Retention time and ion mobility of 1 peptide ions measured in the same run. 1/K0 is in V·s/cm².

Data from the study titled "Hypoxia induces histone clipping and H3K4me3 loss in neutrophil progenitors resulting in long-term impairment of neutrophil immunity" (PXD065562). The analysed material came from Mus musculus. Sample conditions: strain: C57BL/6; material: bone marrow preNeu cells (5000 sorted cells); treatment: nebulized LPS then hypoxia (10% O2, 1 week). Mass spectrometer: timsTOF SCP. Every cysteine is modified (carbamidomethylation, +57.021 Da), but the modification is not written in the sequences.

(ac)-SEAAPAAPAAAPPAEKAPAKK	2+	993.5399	13.6	1.278